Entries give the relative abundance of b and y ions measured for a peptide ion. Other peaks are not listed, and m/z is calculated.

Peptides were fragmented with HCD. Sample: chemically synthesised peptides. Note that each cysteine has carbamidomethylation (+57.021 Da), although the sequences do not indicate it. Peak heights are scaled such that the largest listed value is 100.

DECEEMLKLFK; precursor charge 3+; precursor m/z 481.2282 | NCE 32
147.113 / 67 y1
245.077 / 59 b2
268.184 / 9 y4++
294.181 / 77 y2
324.726 / 12 y5++
390.246 / 27 y6++
405.107 / 9 b3
407.265 / 67 y3
454.767 / 20 y7++
519.289 / 26 y8++
534.150 / 4 b4
535.360 / 63 y4
599.304 / 100 y9++
648.444 / 55 y5
663.825 / 3 y10++
779.485 / 51 y6
908.527 / 63 y7
1037.570 / 18 y8

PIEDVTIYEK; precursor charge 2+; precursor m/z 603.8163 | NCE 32
147.113 / 89 y1
211.144 / 62 b2
276.155 / 16 y2
340.187 / 16 b3
439.219 / 55 y3
455.214 / 30 b4
552.303 / 14 y4
554.282 / 14 b5
555.290 / 5 y9++
653.350 / 25 y5
655.330 / 9 b6
752.419 / 25 y6
867.446 / 31 y7
996.488 / 100 y8
1109.573 / 36 y9

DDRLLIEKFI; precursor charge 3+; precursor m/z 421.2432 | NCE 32
132.102 / 6 y1
194.085 / 6 b3++
231.061 / 1 b2
250.627 / 2 b4++
279.170 / 20 y2
325.200 / 4 y5++
387.162 / 83 b3
407.265 / 25 y3
500.246 / 100 b4
536.308 / 34 y4
565.814 / 3 b9++
613.330 / 94 b5
649.392 / 11 y5
726.414 / 7 b6
855.457 / 4 b7

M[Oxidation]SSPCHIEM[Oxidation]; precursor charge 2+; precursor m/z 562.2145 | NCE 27
166.053 / 48 y1
235.075 / 73 b2
295.096 / 15 y2
322.107 / 17 b3
401.665 / 18 y6++
408.180 / 5 y3
415.170 / 2 b7++
445.181 / 9 y7++
479.691 / 17 b8++
488.697 / 1 y8++
545.239 / 12 y4
579.190 / 3 b5
705.269 / 7 y5
716.249 / 8 b6
802.322 / 100 y6
829.333 / 12 b7
889.354 / 46 y7
958.376 / 30 b8
976.386 / 17 y8

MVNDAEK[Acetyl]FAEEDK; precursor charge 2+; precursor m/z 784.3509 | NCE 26
147.113 / 9 y1
231.116 / 46 b2
262.140 / 12 y2
345.159 / 11 b3
391.182 / 20 y3
460.186 / 8 b4
520.225 / 28 y4
531.223 / 8 b5
591.262 / 41 y5
669.296 / 31 y11++
738.330 / 52 y6
908.436 / 50 y7
1037.479 / 57 y8
1108.516 / 46 y9
1223.543 / 48 y10
1337.586 / 100 y11

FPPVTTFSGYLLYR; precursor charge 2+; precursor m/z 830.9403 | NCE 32
175.119 / 6 y1
245.128 / 27 b2
338.182 / 3 y2
342.181 / 8 b3
441.250 / 6 b4
451.266 / 3 y3
542.297 / 1 b5
564.350 / 2 y4
643.345 / 2 b6
708.880 / 8 y12++
727.414 / 2 y5
757.406 / 100 y13++
784.435 / 8 y6
871.467 / 15 y7
1018.536 / 15 y8
1119.583 / 19 y9
1220.631 / 36 y10
1319.699 / 10 y11
1416.752 / 94 y12

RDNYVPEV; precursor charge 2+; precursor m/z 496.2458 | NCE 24
118.086 / 7 y1
247.129 / 2 y2
324.659 / 4 b5++
344.182 / 61 y3
373.185 / 2 b6++
443.250 / 1 y4
549.242 / 10 b4
648.310 / 100 b5
874.405 / 19 b7

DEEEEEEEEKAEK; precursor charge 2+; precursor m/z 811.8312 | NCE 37
147.113 / 19 y1
245.077 / 100 b2
276.155 / 10 y2
347.193 / 27 y3
374.119 / 36 b3
475.287 / 30 y4
496.233 / 2 y8++
503.162 / 13 b4
560.754 / 2 y9++
604.330 / 21 y5
625.275 / 1 y10++
632.205 / 3 b5
689.796 / 4 y11++
733.373 / 20 y6
761.247 / 2 b6
862.415 / 23 y7
890.290 / 2 b7
991.458 / 27 y8
1120.500 / 27 y9
1249.543 / 16 y10
1378.586 / 5 y11

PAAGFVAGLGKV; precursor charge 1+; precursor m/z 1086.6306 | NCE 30
240.134 / 35 b3
246.181 / 11 y2
297.156 / 33 b4
303.203 / 17 y3
416.287 / 14 y4
444.224 / 100 b5
473.308 / 46 y5
543.293 / 83 b6
544.345 / 94 y6
614.330 / 68 b7
643.414 / 28 y7
671.351 / 60 b8
784.435 / 67 b9
790.482 / 15 y8
841.457 / 14 b10
847.504 / 23 y9
918.541 / 26 y10
969.552 / 61 b11
989.578 / 16 y11

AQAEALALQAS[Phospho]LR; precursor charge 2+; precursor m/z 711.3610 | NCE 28
175.119 / 48 y1
200.103 / 90 b2
271.140 / 45 b3
288.203 / 23 y2
400.183 / 16 b4
455.201 / 14 y3
471.220 / 16 b5
584.304 / 36 b6
655.341 / 37 b7
767.381 / 53 y6
768.425 / 13 b8
838.418 / 100 y7
951.502 / 47 y8
1022.539 / 61 y9
1151.582 / 19 y10
1222.619 / 67 y11

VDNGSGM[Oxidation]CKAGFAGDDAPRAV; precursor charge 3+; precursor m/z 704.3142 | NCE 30
215.103 / 32 b2
329.146 / 9 b3
386.167 / 5 b4
436.217 / 6 y9++
442.277 / 33 y4
513.314 / 45 y5
628.341 / 31 y6
637.828 / 7 y13++
717.843 / 10 y14++
743.368 / 16 y7
791.361 / 8 y15++
800.390 / 100 y8
819.872 / 35 y16++
863.388 / 25 y17++
871.427 / 47 y9
891.898 / 30 y18++
948.920 / 38 y19++
1006.433 / 39 y20++
1018.495 / 9 y10
1075.517 / 22 y11
1093.440 / 6 b11
1146.554 / 13 y12

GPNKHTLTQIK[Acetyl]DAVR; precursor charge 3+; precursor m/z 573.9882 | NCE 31
155.081 / 6 b2
175.119 / 21 y1
267.643 / 2 b5++
274.187 / 3 y2
315.682 / 9 y5++
345.224 / 28 y3
372.224 / 10 y6++
374.709 / 22 b7++
397.219 / 2 b4
425.233 / 17 b8++
460.251 / 62 y4
486.777 / 6 y8++
489.262 / 30 b9++
545.804 / 14 b10++
630.357 / 100 y5
630.857 / 2 b11++
635.326 / 17 b6
662.373 / 6 y11++
688.370 / 3 b12++
743.441 / 74 y6
748.410 / 13 b7
783.442 / 7 y13++
849.458 / 10 b8
871.500 / 32 y7
972.547 / 35 y8
977.516 / 12 b9
1085.631 / 3 y9
1090.600 / 3 b10
1186.679 / 3 y10

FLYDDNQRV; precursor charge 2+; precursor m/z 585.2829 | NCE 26
261.160 / 28 b2
274.187 / 2 y2
402.246 / 2 y3
424.223 / 2 b3
455.207 / 11 y7++
511.749 / 3 y8++
516.289 / 6 y4
631.316 / 11 y5
746.343 / 32 y6
909.406 / 100 y7
1022.490 / 8 y8

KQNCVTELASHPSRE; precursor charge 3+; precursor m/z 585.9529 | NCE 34
148.060 / 3 y1
244.627 / 3 y4++
257.161 / 5 b2
266.121 / 1 b4++
304.162 / 3 y2
313.156 / 19 y5++
315.655 / 1 b5++
356.672 / 9 y6++
366.179 / 5 b6++
371.204 / 2 b3
391.194 / 4 y3
392.191 / 8 y7++
430.700 / 3 b7++
448.733 / 9 y8++
487.242 / 2 b8++
488.246 / 100 y4
513.254 / 3 y9++
531.234 / 4 b4
563.778 / 6 y10++
566.277 / 1 b10++
613.312 / 3 y11++
625.305 / 15 y5
630.303 / 4 b5
693.328 / 2 y12++
712.337 / 20 y6
731.350 / 3 b6
750.349 / 5 y13++
783.374 / 15 y7
814.378 / 2 y14++
860.393 / 10 b7
896.458 / 6 y8
973.477 / 3 b8
1025.501 / 3 y9
1044.514 / 2 b9
1126.549 / 4 y10
1131.546 / 2 b10